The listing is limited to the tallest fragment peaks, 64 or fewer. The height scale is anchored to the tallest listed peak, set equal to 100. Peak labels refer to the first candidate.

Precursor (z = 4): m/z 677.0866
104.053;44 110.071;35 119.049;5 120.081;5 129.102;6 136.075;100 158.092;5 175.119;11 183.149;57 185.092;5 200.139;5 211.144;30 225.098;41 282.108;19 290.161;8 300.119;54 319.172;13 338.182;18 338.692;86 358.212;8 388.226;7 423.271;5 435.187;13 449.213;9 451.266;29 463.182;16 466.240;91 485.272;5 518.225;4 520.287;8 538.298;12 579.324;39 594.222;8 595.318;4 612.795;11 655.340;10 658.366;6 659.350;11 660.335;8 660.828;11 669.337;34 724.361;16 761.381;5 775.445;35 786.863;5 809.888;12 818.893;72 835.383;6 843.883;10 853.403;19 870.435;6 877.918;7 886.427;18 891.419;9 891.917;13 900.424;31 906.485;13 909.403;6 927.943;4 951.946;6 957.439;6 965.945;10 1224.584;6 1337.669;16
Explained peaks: immonium Y 136.075 | y4 466.240 | y6^2+ 338.692 | b15^2+ 818.893 | internal LP-28 183.149 | internal PSD 300.119 | immonium M 104.053 | b2 225.098 | y5 579.324 | y7 775.445 | immonium H 110.071 | b12^2+ 669.337 | b16^2+ 900.424 | internal LP 211.144 | b4 451.266 | internal PSD-18 282.108 | b8 853.403 | b3 338.182 | b7 724.361 | internal PSDY 463.182 | b12 1337.669 | b16-17^2+ 891.917 | y3 319.172 | y8 906.485 | b15-18^2+ 809.888 | b5 538.298 | y6-17 659.350 | b11^2+ 612.795 | y1 175.119 | b12-17^2+ 660.828 | b17^2+ 965.945 | y4-17 449.213 | b16-18^2+ 891.419 | internal PIF 358.212 | internal PSDYM 594.222 | b5-18 520.287 | b12-18^2+ 660.335 | y7^2+ 388.226 | y6-18 658.366 | b17-17^2+ 957.439 | b11 1224.584 | immonium F 120.081 | internal PS 185.092 | a4 423.271 | b14^2+ 761.381 | internal KENL 485.272 | y1-17 158.092 | b6 595.318
Proposed peptide: HSLLSGEEKENLPSDYMVPIFSGR (99%)
PTMs: none
Formula: C119H185N31O39S
Monoisotopic mass: 2704.3167 Da
Mass error: +0.2 ppm
Neutral mass: 2704.317 Da

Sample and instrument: Organism of origin: Homo sapiens. The sample: material: right atrium biopsy; clinical group: mitral valve regurgitation; fraction: 3. enzyme=trypsin. Precursors were fragmented using HCD; instrument: Q Exactive.